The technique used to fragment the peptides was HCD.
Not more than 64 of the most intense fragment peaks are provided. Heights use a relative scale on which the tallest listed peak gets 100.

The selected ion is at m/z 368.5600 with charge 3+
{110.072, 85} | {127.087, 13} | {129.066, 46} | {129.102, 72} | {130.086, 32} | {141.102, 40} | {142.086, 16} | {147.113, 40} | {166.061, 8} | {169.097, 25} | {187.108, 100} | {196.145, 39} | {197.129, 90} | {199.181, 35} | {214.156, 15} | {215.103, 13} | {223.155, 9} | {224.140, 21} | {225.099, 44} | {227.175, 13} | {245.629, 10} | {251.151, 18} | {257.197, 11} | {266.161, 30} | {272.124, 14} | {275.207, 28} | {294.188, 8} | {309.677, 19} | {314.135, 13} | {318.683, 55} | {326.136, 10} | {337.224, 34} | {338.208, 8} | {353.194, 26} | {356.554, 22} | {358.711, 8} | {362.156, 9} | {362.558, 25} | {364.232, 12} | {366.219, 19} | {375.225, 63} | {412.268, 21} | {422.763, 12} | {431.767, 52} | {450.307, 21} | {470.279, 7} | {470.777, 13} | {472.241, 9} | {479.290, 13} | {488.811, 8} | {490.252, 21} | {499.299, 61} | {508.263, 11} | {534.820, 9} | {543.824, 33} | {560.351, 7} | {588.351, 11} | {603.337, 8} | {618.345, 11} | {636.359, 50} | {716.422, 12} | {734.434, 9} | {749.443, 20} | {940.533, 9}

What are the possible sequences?
QILLHSHKK
Est. probability: 0.99

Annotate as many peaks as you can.
110.07 = immonium H; 129.10 = y(1)-H2O; 130.09 = y(1)-NH3; 147.11 = y(1); 199.18 = int IL-CO; 214.16 = a(2); 223.16 = int LH-CO; 224.14 = b(2)-H2O; 225.10 = int HS; 227.18 = int IL; 251.15 = int LH; 257.20 = y(2)-H2O; 266.16 = int HK; 275.21 = y(2); 294.19 = b(5)-H2O^2; 309.68 = y(5)-H2O^2; 318.68 = y(5)^2; 337.22 = b(3)-H2O; 338.21 = b(3)-NH3; 353.19 = int SHK; 362.16 = int HSH; 362.56 = prec-H2O^3; 364.23 = int LLH; 366.22 = y(6)-H2O^2; 375.23 = y(6)^2; 412.27 = y(3); 422.76 = y(7)-H2O^2; 431.77 = y(7)^2; 450.31 = b(4)-H2O; 470.28 = b(8)-H2O^2; 479.29 = b(8)^2; 490.25 = int HSHK; 499.30 = y(4); 588.35 = b(5)-NH3; 618.35 = y(5)-H2O; 636.36 = y(5); 749.44 = y(6); 940.53 = b(8)-NH3

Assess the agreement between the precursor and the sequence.
theoretical_mz=368.5610; error=-2.7 ppm.